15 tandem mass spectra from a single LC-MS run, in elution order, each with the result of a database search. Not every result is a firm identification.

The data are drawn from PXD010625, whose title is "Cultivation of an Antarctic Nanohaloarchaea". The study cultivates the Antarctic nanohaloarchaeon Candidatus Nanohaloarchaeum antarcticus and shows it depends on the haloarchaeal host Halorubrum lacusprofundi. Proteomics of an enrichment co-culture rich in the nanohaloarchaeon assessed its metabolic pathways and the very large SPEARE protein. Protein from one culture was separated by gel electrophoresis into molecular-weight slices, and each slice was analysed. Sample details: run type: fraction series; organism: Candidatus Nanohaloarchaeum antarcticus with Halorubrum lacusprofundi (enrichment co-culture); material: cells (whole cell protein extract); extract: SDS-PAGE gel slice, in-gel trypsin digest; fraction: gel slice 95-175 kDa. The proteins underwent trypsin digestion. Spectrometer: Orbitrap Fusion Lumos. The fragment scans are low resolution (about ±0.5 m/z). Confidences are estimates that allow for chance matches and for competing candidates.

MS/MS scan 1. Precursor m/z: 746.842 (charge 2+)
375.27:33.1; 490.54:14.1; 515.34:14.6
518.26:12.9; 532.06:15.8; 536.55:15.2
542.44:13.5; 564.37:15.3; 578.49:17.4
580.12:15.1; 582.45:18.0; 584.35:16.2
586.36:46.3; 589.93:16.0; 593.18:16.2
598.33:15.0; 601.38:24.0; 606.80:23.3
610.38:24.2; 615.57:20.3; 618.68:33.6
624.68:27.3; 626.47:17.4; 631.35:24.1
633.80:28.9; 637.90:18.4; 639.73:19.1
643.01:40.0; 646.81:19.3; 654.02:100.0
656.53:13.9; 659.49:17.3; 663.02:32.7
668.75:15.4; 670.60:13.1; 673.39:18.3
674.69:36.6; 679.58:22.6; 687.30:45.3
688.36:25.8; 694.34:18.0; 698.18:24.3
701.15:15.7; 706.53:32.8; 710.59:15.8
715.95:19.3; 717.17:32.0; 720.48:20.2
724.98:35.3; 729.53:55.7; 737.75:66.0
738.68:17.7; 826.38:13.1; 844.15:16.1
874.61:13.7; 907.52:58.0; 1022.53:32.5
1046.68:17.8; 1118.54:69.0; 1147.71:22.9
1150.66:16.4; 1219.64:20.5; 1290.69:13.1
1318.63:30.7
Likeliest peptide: no confident match

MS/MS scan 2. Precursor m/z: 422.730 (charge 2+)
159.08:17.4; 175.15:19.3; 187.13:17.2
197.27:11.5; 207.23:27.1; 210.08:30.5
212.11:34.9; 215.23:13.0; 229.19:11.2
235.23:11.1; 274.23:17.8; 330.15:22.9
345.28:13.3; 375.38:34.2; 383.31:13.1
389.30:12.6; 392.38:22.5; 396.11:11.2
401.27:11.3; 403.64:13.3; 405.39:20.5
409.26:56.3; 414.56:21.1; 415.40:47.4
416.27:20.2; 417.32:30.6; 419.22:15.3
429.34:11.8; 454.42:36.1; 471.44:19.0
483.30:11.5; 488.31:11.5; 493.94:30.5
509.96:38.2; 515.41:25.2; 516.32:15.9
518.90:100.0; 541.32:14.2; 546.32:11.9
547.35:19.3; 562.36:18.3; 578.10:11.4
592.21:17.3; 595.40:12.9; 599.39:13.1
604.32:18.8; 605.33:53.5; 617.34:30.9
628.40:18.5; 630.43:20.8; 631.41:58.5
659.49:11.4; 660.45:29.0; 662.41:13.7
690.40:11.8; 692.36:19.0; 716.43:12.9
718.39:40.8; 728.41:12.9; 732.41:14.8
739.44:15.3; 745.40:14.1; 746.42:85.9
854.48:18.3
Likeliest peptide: VDDVAVAR
How sure: 0.90
Elemental formula: C35H61N11O13
Peak labels: y1+ = 175.15 | a2+ = 187.13 | b2-H2O+ = 197.27 | b2+ = 215.23 | y2-NH3+ = 229.19 | b3+ = 330.15 | y3+ = 345.28 | b4+ = 429.34 | y5+ = 515.41 | b6+ = 599.39 | y6+ = 630.43 | y7-NH3+ = 728.41 | y7+ = 745.40

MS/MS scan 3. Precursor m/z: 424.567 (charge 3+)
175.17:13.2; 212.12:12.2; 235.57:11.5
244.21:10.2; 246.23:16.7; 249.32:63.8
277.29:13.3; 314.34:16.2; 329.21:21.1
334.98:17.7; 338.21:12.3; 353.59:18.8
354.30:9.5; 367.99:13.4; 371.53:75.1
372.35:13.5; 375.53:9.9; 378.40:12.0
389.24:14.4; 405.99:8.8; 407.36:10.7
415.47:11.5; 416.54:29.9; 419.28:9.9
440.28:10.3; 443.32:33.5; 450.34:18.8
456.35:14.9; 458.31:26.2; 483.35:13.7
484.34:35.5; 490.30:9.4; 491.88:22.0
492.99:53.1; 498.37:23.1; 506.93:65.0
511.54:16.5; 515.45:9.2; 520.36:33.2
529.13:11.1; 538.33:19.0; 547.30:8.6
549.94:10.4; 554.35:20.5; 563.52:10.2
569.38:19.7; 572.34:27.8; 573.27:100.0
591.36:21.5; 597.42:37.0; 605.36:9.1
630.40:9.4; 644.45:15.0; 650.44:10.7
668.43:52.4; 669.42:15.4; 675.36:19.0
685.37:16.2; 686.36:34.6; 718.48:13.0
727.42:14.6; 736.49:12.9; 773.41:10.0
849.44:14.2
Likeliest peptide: ARQQLHDYIK
How sure: 0.85
Other possibilities: something else (prob. 0.15)
Elemental formula: C56H90N18O16
Peak labels: y5++ or b3-H2O+ = 338.21 | b6++ = 367.99 | b4+ = 484.34 | b8++ = 506.93 | y4+ = 538.33 | b9++ = 563.52 | b5+ = 597.42 | y5+ = 675.36 | b7+ = 849.44

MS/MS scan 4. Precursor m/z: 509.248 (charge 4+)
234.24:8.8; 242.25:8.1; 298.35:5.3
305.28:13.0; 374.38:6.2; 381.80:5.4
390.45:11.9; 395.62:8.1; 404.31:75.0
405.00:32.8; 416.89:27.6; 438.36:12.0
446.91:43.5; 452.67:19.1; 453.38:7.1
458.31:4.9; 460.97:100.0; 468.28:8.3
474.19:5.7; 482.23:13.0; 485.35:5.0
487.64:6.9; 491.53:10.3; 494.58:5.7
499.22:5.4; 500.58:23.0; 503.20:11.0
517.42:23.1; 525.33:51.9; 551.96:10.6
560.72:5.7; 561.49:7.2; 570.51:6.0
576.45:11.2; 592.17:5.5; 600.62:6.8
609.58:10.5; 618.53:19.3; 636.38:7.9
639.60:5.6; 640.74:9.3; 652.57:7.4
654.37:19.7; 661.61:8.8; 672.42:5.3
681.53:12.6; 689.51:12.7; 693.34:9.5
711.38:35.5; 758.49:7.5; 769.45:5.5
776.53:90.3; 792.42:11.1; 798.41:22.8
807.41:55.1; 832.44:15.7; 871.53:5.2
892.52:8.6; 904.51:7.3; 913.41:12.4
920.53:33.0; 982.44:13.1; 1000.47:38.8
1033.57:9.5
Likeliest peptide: unidentified

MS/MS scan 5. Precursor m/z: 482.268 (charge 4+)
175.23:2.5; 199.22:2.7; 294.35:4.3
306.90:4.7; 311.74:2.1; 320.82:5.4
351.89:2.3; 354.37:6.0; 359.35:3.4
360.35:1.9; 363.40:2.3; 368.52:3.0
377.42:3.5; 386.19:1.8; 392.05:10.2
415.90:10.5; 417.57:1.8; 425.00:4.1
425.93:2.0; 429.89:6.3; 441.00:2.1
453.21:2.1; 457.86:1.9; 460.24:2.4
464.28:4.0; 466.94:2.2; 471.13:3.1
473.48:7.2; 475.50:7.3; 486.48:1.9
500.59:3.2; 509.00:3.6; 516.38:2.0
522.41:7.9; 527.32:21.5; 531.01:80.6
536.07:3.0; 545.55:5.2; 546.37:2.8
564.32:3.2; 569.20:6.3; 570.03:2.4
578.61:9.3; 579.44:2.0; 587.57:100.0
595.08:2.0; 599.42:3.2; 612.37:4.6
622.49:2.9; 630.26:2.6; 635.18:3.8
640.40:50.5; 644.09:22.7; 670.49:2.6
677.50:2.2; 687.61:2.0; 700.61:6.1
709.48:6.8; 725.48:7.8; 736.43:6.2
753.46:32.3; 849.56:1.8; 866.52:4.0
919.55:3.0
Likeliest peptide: not identified

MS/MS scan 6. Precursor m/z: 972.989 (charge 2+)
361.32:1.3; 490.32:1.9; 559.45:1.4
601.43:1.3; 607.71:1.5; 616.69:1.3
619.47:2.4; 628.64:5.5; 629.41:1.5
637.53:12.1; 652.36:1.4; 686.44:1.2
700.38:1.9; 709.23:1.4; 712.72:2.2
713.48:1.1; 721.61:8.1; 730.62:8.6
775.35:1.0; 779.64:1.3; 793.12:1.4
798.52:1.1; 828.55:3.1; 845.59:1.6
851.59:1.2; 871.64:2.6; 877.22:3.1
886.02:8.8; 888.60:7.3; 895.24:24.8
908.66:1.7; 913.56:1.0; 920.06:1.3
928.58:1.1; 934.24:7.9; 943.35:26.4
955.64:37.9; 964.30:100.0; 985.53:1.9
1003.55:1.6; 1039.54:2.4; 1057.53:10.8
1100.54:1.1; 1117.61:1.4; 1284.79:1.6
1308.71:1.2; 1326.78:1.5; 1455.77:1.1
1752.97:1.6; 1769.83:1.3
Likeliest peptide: VISADADRNDLREEVSR
How sure: 0.99
Elemental formula: C78H133N27O31
Peak labels: y3+ = 361.32 | y4+ = 490.32 | y5+ = 619.47 | y10-H2O++ = 628.64 | y10++ = 637.53 | y12-H2O++ = 721.61 | y12++ = 730.62 | b8+ = 828.55 | y7-NH3+ = 871.64 | b16-H2O++ = 877.22 | b16++ = 886.02 | y7+ = 888.60 | p-H2O++ = 964.30 | b10-H2O+ = 1039.54 | b10+ = 1057.53 | b12+ = 1326.78 | b13+ = 1455.77 | b16-H2O+ = 1752.97

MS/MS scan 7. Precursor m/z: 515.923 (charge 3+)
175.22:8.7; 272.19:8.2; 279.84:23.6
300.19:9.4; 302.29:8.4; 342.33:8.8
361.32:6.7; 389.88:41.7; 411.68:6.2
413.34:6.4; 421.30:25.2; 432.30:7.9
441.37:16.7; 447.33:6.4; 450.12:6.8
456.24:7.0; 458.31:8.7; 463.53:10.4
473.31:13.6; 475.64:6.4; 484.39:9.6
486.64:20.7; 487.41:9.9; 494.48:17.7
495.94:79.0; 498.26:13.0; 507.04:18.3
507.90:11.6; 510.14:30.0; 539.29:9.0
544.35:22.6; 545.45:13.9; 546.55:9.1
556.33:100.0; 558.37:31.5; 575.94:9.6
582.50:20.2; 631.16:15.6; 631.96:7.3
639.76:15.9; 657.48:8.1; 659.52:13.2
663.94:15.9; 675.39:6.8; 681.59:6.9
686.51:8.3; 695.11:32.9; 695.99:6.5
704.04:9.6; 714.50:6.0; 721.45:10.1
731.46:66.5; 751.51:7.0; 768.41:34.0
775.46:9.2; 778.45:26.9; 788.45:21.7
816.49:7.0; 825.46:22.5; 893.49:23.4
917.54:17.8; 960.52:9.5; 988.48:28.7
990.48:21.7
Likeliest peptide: unassigned

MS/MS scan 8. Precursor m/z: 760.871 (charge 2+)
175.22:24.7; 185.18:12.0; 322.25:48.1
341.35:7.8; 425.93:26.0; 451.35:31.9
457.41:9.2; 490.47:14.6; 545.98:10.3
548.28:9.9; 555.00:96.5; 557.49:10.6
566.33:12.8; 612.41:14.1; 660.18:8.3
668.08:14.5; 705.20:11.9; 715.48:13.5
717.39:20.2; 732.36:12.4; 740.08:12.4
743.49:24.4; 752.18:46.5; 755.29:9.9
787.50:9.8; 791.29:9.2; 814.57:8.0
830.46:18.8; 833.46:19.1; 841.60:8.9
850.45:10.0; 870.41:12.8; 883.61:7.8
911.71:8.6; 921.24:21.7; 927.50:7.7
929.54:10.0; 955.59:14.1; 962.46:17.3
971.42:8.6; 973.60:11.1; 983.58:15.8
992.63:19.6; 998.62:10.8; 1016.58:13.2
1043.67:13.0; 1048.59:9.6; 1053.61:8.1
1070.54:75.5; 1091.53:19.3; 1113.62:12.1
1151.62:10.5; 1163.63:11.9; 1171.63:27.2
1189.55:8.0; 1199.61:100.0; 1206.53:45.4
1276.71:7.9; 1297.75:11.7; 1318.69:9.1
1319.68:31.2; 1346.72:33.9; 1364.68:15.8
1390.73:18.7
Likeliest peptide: LALDEEQRDEFR
How sure: 0.99
Elemental formula: C64H101N19O24
Peak labels: y1+ = 175.22 | b2+ = 185.18 | y2+ = 322.25 | y6++ = 425.93 | y3+ = 451.35 | y7++ = 490.47 | y4-H2O+ = 548.28 | y8++ = 555.00 | y4+ = 566.33 | y9++ = 612.41 | p-H2O++ = 752.18 | y6-NH3+ = 833.46 | y6+ = 850.45 | a8+ = 927.50 | b8+ = 955.59 | y7-NH3+ = 962.46 | b9-NH3+ = 1053.61 | b9+ = 1070.54 | y8-NH3+ = 1091.53 | a10+ = 1171.63 | b10+ = 1199.61 | y9-NH3+ = 1206.53 | y10-H2O+ or a11+ = 1318.69 | y10-NH3+ = 1319.68 | b11+ = 1346.72 | y11-NH3+ = 1390.73

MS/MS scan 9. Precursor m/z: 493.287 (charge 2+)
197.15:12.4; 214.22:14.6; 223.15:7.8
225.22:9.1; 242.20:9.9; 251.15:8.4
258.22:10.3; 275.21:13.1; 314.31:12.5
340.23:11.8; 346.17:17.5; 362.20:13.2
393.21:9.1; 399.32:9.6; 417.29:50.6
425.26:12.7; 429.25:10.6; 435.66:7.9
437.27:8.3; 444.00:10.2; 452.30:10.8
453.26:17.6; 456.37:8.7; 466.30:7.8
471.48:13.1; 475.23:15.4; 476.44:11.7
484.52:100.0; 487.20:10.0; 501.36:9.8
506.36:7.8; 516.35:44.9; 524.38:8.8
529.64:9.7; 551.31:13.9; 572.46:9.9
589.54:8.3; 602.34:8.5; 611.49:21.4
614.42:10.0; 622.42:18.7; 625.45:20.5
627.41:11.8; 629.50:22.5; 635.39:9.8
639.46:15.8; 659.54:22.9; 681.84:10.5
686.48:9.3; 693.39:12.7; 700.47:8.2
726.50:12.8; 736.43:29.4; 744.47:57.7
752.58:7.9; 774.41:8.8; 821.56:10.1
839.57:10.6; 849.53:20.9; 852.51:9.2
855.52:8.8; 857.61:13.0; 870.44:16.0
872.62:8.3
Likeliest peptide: QLDLVAAQK
How sure: 0.99
Elemental formula: C43H76N12O14
Peak labels: a2+ = 214.22 | b2-NH3+ = 225.22 | b2+ = 242.20 | y2-NH3+ = 258.22 | y2+ = 275.21 | b3-NH3+ = 340.23 | y3+ = 346.17 | y4+ = 417.29 | y8++ = 429.25 | b4-H2O+ = 452.30 | b4-NH3+ = 453.26 | p-H2O++ = 484.52 | y5+ = 516.35 | b5-H2O+ = 551.31 | b6-H2O+ = 622.42 | y6+ = 629.50 | b7-H2O+ = 693.39 | y7+ = 744.47 | b8+ or y8-H2O+ = 839.57 | y8+ = 857.61

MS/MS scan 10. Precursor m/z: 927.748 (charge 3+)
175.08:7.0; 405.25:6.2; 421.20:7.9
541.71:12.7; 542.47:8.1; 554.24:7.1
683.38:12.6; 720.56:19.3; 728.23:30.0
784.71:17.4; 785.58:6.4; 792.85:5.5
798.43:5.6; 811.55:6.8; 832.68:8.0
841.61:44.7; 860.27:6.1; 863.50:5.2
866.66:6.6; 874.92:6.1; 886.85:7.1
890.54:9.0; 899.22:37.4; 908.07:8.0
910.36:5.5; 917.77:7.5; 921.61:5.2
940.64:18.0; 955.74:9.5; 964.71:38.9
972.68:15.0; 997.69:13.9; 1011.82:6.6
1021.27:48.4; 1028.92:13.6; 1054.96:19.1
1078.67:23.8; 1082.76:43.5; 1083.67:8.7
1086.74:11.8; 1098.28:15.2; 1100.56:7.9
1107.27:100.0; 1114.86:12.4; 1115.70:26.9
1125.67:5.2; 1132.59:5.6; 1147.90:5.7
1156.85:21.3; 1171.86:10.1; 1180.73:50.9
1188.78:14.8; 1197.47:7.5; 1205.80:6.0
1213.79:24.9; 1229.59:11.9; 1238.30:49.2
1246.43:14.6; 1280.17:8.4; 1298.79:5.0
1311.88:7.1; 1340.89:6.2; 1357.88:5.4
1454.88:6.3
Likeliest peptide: no confident match

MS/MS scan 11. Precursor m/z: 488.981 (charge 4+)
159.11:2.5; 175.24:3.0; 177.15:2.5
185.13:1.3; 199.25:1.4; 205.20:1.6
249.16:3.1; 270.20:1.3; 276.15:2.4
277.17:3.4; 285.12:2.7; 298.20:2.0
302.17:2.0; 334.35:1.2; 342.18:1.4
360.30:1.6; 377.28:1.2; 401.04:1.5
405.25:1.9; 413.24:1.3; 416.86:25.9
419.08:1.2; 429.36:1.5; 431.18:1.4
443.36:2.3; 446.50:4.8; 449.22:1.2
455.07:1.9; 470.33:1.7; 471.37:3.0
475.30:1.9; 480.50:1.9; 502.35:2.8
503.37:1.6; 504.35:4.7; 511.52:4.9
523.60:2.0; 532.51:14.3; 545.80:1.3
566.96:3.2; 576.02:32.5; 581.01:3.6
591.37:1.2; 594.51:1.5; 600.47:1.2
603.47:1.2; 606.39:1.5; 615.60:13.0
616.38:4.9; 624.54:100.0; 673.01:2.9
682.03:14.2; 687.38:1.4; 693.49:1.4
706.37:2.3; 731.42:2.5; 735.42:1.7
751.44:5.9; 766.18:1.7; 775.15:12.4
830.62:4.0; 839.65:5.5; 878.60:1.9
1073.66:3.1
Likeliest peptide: AGFEWDPSGDRLFYHR
How sure: 0.98
Elemental formula: C90H121N25O25
Peak labels: Imm-W = 159.11 | y1+ = 175.24 | b3+ = 276.15 | y10+++ = 416.86 | y6++ = 446.50 | y8++ = 532.51 | y9-H2O++ = 566.96 | y9++ = 576.02 | y10-H2O++ = 615.60 | y10++ = 624.54 | y11-H2O++ = 673.01 | y11++ = 682.03 | b6+ = 706.37 | y12++ = 775.15 | y13++ = 839.65

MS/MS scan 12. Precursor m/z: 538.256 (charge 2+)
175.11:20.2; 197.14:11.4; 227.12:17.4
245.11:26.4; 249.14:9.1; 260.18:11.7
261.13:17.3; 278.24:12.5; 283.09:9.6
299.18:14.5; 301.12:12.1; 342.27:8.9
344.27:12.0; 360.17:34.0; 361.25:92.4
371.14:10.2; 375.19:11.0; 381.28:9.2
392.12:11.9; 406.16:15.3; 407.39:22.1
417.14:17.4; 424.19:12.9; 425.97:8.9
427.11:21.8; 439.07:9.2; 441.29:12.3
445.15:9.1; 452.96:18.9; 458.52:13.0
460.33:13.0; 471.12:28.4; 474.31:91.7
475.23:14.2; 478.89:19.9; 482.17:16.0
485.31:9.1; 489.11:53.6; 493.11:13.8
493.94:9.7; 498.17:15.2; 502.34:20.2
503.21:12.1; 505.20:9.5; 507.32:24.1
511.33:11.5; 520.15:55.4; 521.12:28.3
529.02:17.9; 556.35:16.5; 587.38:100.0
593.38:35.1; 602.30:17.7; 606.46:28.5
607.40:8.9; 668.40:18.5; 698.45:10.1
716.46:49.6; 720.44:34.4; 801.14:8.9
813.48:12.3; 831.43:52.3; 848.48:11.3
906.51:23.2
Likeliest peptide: [Acetyl]-SDDELIWR
How sure: 0.98
Elemental formula: C47H70N12O17
Peak labels: y1+ = 175.11 | b2-H2O+ = 227.12 | b2+ = 245.11 | b3+ = 360.17 | y2+ = 361.25 | b4-H2O+ = 471.12 | y3+ = 474.31 | y3+ iso1 = 475.23 | b4+ = 489.11 | y4+ = 587.38 | b5+ = 602.30 | y5-H2O+ = 698.45 | y5+ = 716.46 | y6-H2O+ = 813.48 | y6+ = 831.43

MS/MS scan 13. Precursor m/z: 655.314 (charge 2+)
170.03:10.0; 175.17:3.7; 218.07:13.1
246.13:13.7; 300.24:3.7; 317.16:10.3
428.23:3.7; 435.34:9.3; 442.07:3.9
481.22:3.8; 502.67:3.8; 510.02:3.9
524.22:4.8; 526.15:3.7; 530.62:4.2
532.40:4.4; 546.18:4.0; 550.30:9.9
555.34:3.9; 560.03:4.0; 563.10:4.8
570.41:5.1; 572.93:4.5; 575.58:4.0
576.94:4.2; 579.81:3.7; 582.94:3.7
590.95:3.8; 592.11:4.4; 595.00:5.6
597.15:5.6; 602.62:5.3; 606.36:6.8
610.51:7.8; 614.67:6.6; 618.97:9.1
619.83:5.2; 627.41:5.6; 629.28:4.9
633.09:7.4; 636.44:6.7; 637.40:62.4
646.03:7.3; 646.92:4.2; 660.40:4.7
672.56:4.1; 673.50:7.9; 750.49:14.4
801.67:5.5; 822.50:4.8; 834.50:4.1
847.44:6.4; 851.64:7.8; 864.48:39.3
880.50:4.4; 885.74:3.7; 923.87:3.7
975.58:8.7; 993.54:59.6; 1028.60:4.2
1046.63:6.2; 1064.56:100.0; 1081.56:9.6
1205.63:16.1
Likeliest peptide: unknown

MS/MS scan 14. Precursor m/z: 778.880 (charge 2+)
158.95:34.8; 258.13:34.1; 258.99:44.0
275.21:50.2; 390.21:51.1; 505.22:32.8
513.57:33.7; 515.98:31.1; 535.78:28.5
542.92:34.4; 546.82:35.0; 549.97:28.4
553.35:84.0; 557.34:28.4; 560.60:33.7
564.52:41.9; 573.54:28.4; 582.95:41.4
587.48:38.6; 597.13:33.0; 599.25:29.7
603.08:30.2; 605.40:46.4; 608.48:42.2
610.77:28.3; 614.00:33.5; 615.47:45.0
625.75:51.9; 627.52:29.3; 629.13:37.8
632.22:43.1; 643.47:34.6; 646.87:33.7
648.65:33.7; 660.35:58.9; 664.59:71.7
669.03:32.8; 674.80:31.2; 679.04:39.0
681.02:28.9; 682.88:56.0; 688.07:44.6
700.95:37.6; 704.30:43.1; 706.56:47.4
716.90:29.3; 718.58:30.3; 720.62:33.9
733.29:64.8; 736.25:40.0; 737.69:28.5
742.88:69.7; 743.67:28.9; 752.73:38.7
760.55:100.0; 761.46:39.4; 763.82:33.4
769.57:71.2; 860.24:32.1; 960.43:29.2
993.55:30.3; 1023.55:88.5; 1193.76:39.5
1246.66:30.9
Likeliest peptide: no confident match

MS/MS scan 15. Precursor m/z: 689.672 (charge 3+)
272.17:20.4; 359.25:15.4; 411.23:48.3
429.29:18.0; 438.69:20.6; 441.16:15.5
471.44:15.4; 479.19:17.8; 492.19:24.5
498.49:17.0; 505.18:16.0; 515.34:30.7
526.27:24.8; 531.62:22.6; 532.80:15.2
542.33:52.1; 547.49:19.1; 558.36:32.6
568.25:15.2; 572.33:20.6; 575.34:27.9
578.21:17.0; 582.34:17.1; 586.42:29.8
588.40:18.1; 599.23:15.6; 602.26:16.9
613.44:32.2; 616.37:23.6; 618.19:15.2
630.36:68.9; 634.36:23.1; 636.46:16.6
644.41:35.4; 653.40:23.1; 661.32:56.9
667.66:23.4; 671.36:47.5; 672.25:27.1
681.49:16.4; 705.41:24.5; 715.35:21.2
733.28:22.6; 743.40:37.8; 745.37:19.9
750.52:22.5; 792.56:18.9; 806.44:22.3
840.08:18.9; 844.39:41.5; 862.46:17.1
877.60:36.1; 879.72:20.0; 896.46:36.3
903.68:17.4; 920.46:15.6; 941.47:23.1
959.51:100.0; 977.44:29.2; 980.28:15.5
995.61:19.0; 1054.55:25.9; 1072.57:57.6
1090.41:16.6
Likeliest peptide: TFDQIQYVLDTLDENPR
How sure: 0.99
Elemental formula: C91H139N23O32
Peak labels: y2+ = 272.17 | b4+ = 492.19 | b8++ = 498.49 | y4+ = 515.34 | y10++ = 586.42 | y5+ = 630.36 | a6+ = 705.41 | b6-H2O+ = 715.35 | y6+ = 743.40 | y7+ = 844.39 | b7+ = 896.46 | y8+ = 959.51 | b8+ = 995.61 | y9+ = 1072.57